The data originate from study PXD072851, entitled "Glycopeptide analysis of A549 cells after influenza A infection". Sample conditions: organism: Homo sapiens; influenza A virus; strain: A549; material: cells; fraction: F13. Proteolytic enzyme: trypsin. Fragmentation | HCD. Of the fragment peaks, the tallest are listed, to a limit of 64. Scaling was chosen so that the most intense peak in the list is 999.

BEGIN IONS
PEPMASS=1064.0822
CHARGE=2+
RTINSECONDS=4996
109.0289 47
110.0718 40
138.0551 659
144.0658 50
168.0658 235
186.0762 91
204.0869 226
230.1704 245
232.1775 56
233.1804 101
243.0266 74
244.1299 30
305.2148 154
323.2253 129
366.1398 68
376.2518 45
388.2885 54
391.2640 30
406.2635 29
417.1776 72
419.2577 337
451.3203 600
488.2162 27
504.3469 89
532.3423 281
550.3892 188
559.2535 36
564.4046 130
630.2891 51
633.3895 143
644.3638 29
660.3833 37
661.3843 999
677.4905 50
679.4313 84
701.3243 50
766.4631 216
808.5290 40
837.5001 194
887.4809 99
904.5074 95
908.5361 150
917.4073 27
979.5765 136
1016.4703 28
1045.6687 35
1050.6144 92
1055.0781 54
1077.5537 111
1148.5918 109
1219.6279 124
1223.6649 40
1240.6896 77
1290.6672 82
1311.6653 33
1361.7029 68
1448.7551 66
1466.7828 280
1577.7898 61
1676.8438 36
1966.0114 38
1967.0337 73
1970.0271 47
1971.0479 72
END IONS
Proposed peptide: [TMTpro]-NLEPEW[Trp->Kynurenin]AAAASEVK[TMTpro]
Reliability: 90%
Precursor mass error: -0.3 ppm
Matched intensity: 63%
Cleavages seen: 12 of 13
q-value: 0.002
Species: Homo sapiens
Order not shown by the fragments: P4-E5
Annotation:
| m/z | ion |
|---|---|
| 661.3843 | b3+ |
| 451.3203 | y1+ |
| 419.2577 | b1+ |
| 532.3423 | b2+ |
| 1466.7828 | y11+ |
| 766.4631 | y4+ |
| 837.5001 | y5+ |
| 550.3892 | y2+ |
| 305.2148 | intact tag |
| 908.5361 | y6+ |
| 633.3895 | a3+ |
| 979.5765 | y7+ |
| 1219.6279 | b8+ |
| 1077.5537 | b6+ |
| 1148.5918 | b7+ |
| 887.4809 | b5+ |
| 1050.6144 | y8+ |
| 504.3469 | a2+ |
| 679.4313 | y3+ |
| 1290.6672 | b9+ |
| 1240.6896 | y9+ |
| 417.1776 | internal PEW[Trp->Kynurenin] |
| 1361.7029 | b10+ |
| 1577.7898 | b12+ |
| 1055.0781 | prec-H2O++ |
| 630.2891 | internal PEW[Trp->Kynurenin]AAA |
| 1223.6649 | y9-NH3+ |
| 1676.8438 | b13+ |
| 559.2535 | internal PEW[Trp->Kynurenin]AA |
| 391.2640 | a1+ |
| 644.3638 | b3-NH3+ |
| 488.2162 | internal PEW[Trp->Kynurenin]A |